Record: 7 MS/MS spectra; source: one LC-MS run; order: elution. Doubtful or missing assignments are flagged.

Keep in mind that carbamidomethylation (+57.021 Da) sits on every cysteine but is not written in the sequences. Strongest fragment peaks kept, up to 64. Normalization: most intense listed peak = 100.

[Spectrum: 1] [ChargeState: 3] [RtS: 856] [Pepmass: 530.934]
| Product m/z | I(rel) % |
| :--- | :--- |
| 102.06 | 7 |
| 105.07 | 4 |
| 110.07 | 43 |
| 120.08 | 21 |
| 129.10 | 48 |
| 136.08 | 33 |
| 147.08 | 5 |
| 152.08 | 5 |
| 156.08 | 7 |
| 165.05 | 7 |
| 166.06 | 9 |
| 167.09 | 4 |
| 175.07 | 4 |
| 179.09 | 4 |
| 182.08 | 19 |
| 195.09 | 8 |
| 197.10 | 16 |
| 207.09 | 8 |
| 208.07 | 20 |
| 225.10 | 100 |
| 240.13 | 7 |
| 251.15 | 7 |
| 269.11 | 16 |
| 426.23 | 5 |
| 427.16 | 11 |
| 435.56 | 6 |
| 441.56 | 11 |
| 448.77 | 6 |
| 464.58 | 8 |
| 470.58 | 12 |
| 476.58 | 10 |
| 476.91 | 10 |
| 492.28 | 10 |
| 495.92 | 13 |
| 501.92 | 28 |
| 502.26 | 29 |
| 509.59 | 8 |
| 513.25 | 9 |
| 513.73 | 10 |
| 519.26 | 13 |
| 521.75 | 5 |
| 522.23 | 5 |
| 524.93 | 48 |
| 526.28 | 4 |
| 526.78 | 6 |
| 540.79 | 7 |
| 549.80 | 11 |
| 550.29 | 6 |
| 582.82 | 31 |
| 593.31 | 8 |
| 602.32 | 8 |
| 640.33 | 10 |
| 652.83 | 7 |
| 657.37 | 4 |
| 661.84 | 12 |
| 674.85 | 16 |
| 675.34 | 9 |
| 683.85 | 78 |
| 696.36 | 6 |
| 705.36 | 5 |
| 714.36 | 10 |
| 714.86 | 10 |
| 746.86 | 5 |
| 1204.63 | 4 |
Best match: SHSDLGKRPTKDSY
Estimated probability: 90%
Next best: none found
Protein's organism: Homo sapiens
Assigned peaks: 225.10 b2, 683.85 y12^2, 524.93 precursor-18^3, 110.07 Imm-H, 136.08 Imm-Y, 582.82 y10^2, 502.26 y13^3+i, 501.92 y13^3, 182.08 y1, 269.11 y2, 197.10 a2, 674.85 y12-18^2, 661.84 b12^2, 427.16 b4, 640.33 y11^2, 675.34 y12-17^2, 207.09 b2-18, 652.83 b12-18^2, 705.36 b13^2, 522.23 b5-18, 526.28 y9^2

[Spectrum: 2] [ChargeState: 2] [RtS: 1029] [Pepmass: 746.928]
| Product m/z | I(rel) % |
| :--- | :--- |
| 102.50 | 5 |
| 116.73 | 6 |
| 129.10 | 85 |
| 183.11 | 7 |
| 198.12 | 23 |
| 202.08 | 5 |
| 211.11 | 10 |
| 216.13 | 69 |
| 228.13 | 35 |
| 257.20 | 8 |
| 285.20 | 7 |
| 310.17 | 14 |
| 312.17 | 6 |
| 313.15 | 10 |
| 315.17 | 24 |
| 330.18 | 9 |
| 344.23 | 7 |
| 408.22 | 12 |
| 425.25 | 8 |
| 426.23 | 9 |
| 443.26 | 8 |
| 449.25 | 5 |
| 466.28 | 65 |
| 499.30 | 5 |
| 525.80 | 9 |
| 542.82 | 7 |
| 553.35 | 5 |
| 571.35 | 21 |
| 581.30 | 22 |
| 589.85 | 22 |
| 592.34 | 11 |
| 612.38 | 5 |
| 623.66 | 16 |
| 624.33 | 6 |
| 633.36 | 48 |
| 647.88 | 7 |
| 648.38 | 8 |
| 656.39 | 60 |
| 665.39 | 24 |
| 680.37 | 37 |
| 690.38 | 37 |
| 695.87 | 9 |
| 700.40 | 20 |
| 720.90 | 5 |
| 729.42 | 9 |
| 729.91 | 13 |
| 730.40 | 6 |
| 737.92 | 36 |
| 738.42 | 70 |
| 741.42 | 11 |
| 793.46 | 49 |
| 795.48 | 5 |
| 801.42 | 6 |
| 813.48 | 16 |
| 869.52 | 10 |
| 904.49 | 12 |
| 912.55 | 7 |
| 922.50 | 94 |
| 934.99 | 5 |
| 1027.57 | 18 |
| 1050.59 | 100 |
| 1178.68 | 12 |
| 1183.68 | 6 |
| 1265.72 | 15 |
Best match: LNSKKEIVDRKY
Estimated probability: 99%
Next best: none found
Protein's organism: Homo sapiens
Assigned peaks: 1050.59 y8, 922.50 y7, 738.42 precursor-17^2, 216.13 SK internal, 466.28 y3, 656.39 b11^2, 793.46 y6, 633.36 y10^2, 690.38 y11^2, 680.37 y5, 737.92 precursor-18^2, 228.13 b2, 315.17 b3, 198.12 SK-18 internal, 581.30 y4, 589.85 y9^2, 571.35 b5, 700.40 b6, 1027.57 b9, 813.48 b7, 1265.72 y10, 310.17 y2, 904.49 y7-18, 1178.68 y9, 592.34 b10^2, 211.11 b2-17, 525.80 y8^2, 426.23 b4-17, 330.18 NSK internal, 425.25 b4-18, 443.26 b4, 257.20 KK internal, 648.38 b11-17^2+i, 912.55 b8, 647.88 b11-17^2, 285.20 RK internal, 344.23 SKK internal, 1183.68 b10, 312.17 NSK-18 internal, 202.08 NS internal, 499.30 VDRK internal, 553.35 b5-18, 795.48 b7-18, 449.25 y3-17

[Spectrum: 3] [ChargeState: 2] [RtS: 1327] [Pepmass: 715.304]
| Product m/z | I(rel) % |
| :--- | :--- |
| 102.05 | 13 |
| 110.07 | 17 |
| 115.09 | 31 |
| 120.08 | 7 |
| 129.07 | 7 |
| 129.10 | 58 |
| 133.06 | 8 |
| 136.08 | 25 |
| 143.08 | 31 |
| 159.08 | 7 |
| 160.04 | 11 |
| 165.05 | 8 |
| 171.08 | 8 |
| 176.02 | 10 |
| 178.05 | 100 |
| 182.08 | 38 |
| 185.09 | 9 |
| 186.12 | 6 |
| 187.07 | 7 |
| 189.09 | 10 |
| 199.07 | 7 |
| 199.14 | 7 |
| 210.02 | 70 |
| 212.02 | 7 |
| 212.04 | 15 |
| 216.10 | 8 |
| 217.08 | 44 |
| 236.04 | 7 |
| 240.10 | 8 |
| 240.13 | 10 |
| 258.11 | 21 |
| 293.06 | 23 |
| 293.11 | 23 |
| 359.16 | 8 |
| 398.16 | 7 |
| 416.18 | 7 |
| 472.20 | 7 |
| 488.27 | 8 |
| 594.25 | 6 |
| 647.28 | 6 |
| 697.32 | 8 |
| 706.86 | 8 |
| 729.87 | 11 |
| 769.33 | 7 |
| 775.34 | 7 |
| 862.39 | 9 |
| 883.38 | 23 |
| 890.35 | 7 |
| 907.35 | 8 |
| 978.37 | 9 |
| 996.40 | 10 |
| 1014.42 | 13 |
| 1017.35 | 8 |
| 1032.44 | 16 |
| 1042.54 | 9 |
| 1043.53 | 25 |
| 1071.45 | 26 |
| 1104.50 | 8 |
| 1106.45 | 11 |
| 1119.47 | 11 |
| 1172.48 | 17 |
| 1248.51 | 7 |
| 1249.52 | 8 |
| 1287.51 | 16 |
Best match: AADTGMNRSQSEY
Estimated probability: 99%
Next best: none found
Protein's organism: Homo sapiens
Assigned peaks: 182.08 y1, 115.09 a2, 143.08 b2, 1071.45 y9, 136.08 Imm-Y, 293.11 y2-18, 883.38 y7, 258.11 b3, 1172.48 y10, 1032.44 b10, 1287.51 y11, 102.05 Imm-E, 1014.42 y8, 1119.47 b11, 996.40 y8-18, 359.16 b4, 240.10 b3-18, 1249.52 b12+i, 1248.51 b12, 416.18 b5, 769.33 y6, 398.16 y3

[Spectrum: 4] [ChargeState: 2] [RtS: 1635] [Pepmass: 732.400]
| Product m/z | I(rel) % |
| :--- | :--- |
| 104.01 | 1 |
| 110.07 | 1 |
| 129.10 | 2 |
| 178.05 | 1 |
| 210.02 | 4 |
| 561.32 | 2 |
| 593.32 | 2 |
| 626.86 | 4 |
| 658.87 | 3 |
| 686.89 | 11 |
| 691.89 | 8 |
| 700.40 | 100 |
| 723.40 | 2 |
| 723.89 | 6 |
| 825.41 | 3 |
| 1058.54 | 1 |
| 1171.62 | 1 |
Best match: M[Oxidation]KLQNQRGGRIF
Estimated probability: 60%
Next best: other - 40%
Assigned peaks: 700.40 precursor-64^2, 723.89 precursor-17^2, 593.32 b10^2, 723.40 precursor-18^2, 1058.54 y9-17, 1171.62 y10-17

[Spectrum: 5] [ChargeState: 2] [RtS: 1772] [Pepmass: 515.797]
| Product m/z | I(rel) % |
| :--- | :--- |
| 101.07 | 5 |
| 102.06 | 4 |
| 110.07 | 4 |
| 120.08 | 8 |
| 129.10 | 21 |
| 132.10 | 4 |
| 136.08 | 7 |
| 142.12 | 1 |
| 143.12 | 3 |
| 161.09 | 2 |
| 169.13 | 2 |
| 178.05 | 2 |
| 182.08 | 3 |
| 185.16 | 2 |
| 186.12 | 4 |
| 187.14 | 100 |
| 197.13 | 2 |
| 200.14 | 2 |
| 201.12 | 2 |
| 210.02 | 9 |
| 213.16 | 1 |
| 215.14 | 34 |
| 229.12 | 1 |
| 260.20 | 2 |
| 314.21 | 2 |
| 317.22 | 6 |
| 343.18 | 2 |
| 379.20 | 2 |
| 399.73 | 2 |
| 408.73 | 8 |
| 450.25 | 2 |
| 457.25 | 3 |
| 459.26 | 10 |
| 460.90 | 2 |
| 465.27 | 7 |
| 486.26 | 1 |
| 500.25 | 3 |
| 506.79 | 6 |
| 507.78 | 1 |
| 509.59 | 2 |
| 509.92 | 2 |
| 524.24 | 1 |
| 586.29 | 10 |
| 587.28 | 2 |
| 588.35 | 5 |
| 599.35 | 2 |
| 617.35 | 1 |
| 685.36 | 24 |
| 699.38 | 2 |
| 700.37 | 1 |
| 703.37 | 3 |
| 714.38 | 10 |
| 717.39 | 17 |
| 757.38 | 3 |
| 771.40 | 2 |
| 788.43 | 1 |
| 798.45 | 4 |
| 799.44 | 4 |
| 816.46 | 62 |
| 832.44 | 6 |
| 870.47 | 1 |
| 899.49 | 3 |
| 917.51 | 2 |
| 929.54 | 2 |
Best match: TLVERDGKL
Estimated probability: 99%
Next best: none found
Protein's organism: Homo sapiens
Assigned peaks: 187.14 a2, 816.46 y7, 215.14 b2, 717.39 y6, 714.38 b6, 408.73 y7^2, 465.27 y8^2, 317.22 y3, 506.79 precursor-18^2, 588.35 y5, 186.12 GK internal, 132.10 y1, 799.44 y7-17, 798.45 y7-18, 102.06 Imm-E, 899.49 b8, 457.25 RDGK internal, 500.25 VERD internal, 929.54 y8, 771.40 b7, 201.12 VE-28 internal, 185.16 LV-28 internal, 260.20 y2, 450.25 b8^2, 314.21 b3, 699.38 y6-18, 399.73 y7-18^2, 197.13 b2-18, 599.35 b5, 229.12 VE internal, 700.37 y6-17, 213.16 LV internal

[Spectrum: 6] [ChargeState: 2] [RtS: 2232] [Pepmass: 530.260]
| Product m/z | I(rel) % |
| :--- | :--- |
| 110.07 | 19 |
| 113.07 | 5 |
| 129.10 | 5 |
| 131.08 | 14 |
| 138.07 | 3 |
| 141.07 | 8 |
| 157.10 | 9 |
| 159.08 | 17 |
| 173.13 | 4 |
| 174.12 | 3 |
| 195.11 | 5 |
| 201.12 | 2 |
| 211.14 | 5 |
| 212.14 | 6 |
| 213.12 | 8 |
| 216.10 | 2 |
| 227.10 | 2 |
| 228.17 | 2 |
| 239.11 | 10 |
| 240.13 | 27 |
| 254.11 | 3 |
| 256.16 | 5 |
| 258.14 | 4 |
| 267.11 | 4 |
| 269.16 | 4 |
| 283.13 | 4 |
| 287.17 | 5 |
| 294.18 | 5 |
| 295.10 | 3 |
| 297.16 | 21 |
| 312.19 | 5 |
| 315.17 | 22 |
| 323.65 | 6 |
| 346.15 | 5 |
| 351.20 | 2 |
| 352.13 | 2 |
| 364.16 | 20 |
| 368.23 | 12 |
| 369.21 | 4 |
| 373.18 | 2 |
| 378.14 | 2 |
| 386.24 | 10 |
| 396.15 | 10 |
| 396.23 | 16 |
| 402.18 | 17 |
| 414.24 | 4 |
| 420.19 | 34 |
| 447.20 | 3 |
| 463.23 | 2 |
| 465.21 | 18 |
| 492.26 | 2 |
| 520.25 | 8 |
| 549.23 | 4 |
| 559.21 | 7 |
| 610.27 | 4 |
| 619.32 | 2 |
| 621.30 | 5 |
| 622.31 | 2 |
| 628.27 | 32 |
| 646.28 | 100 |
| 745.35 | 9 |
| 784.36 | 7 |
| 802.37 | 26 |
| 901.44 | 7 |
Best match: GTVGVPEHTY
Estimated probability: 99%
Next best: none found
Protein's organism: Homo sapiens
Assigned peaks: 646.28 y5, 420.19 y3, 628.27 y5-18, 240.13 b3-18, 802.37 y7, 315.17 b4, 297.16 b4-18, 364.16 PEH internal, 110.07 Imm-H, 465.21 PEHT internal, 402.18 y3-18, 159.08 b2, 396.23 b5-18, 131.08 a2, 239.11 HT internal, 386.24 a5, 745.35 y6, 157.10 VG internal, 141.07 b2-18, 784.36 y7-18, 901.44 y8, 323.65 y5^2, 256.16 VGV internal, 129.10 VG-28 internal, 346.15 PEH-18 internal, 287.17 a4, 173.13 TV-28 internal, 267.11 EH internal, 414.24 b5, 283.13 y2, 549.23 y4, 258.14 b3, 463.23 VPEH internal, 201.12 TV internal, 373.18 y6^2, 227.10 PE internal

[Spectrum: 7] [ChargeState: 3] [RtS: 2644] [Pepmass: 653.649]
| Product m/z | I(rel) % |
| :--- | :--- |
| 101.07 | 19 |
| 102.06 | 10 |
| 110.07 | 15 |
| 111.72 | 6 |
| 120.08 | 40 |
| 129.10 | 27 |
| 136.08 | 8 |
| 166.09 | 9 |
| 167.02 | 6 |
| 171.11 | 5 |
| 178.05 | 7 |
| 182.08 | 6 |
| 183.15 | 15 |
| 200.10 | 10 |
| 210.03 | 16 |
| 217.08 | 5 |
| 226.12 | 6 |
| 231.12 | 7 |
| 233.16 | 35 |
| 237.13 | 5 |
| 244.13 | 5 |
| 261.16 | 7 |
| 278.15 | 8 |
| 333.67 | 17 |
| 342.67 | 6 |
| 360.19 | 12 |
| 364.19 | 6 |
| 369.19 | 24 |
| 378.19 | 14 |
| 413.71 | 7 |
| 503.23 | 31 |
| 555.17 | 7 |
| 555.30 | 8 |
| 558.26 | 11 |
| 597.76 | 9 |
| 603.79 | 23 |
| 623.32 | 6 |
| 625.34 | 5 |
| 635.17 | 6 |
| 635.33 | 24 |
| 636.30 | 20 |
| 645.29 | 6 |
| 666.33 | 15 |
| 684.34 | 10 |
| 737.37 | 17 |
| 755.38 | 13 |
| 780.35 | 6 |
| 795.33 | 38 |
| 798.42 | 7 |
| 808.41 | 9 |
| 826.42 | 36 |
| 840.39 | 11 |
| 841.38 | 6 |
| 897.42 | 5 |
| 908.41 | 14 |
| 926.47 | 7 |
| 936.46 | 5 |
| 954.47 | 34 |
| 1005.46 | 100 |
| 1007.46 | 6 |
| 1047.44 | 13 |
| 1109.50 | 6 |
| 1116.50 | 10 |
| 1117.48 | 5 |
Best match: EAARQQAAQPLGERDGDF
Estimated probability: 90%
Next best: none found
Protein's organism: Homo sapiens
Assigned peaks: 1005.46 y9, 120.08 Imm-F, 795.33 y7, 826.42 b8, 954.47 b9, 503.23 y9^2, 369.19 b7-18^2, 101.07 Imm-Q, 737.37 b7-18, 333.67 b6-18^2, 666.33 b6-18, 908.41 y8, 378.19 b7^2, 755.38 b7, 558.26 y10-18^2, 102.06 a1, 684.34 b6, 200.10 QA internal, 1116.50 y10-17, 808.41 b8-18, 166.09 y1, 926.47 a9, 798.42 a8, 413.71 b8^2, 226.12 QP internal, 342.67 b6^2, 171.11 LG internal, 244.13 a3, 936.46 b9-18

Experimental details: Biological source: Homo sapiens. Conditions of this sample: material: prefrontal cortex, sarkosyl-insoluble filament extract; clinical group: FTLD-TDP type C; extract: sarkosyl-insoluble, chymotrypsin digest; fraction: 1. Enzyme used for proteolysis: chymotrypsin. Instrument = Q Exactive Plus; fragmentation = HCD.